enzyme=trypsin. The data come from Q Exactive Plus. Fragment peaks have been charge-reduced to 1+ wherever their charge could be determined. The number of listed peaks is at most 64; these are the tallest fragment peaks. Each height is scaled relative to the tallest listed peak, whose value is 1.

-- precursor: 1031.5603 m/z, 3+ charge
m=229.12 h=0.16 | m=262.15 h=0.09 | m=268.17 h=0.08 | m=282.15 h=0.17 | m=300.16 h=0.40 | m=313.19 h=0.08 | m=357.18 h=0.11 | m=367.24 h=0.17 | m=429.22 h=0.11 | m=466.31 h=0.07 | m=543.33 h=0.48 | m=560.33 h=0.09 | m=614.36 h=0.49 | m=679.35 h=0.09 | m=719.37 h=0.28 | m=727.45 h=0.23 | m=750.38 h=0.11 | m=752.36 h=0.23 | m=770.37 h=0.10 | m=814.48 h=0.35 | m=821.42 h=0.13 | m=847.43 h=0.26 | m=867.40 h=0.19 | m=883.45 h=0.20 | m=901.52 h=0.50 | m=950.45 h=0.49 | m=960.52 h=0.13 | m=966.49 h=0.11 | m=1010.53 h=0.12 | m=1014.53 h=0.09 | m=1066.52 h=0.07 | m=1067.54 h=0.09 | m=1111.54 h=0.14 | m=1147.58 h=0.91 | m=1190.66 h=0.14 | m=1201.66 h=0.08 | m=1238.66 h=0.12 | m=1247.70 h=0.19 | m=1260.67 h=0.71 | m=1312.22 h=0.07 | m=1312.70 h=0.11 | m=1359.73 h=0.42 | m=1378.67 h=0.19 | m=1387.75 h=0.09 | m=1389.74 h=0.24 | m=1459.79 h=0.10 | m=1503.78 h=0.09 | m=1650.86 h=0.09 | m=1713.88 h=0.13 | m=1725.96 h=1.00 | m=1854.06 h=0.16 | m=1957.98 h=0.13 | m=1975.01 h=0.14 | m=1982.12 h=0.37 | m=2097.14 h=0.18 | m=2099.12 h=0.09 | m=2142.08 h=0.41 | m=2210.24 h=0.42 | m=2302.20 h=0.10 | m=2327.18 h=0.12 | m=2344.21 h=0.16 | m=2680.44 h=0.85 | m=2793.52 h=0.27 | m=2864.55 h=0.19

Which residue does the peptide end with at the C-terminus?
Arginine, R.

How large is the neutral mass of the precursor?
The m/z less the proton mass (1.00728), all multiplied by 3, is 3091.659 Da.

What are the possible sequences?
EVALGENGIIDGAKPGLVVIDMSSIAPLASR [99%]

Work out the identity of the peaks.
{"y17": 1725.96, "y11": 1147.58, "y27": 2680.44, "y12": 1260.67, "y9": 901.52, "y6": 614.36, "y5": 543.33, "y22": 2210.24, "y13": 1359.73, "b3": 300.16, "y20": 1982.12, "y8": 814.48, "y28": 2793.52, "y7": 727.45, "b8-H2O": 752.36, "b9": 883.45, "y25^2": 1247.70, "y29": 2864.55, "y21": 2097.14, "b3-H2O": 282.15, "internal PGLV": 367.24, "y18": 1854.06, "b2": 229.12, "y24^2": 1190.66, "internal IDGA": 357.18, "b30^2": 1459.79, "b8": 770.37, "b16-H2O": 1503.78, "y2": 262.15, "internal PGL": 268.17, "y26^2": 1312.22, "internal PGLVV": 466.31}